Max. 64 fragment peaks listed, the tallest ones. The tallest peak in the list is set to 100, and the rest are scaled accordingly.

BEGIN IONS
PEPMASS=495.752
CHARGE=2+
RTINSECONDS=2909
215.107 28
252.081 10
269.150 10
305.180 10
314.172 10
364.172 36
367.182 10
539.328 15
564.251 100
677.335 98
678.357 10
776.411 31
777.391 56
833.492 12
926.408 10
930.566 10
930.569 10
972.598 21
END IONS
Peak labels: 364.172 -> y3 | 564.251 -> y5 | 677.335 -> y6 | 776.411 -> y7 | 215.107 -> b2 | 314.172 -> b3
Best candidate: DVVIAEC[Carbamidomethyl]GK (confidence 0.99)
Modifications: carbamidomethylation on C7 | Theoretical neutral mass: 989.4852 Da | Explained intensity: 62% | Backbone bonds with an ion: 4 of 8 | Protein's organism: Xenopus laevis

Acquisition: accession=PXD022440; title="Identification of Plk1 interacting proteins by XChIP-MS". The sample comes from Xenopus laevis. Conditions of this sample: material: chromatin immunoprecipitate from sperm nuclei replicated in egg extract; extract: formaldehyde cross-linked chromatin immunoprecipitation, in-gel tryptic digest. Protein digestion was performed with trypsin. Spectrometer: TripleTOF 4600.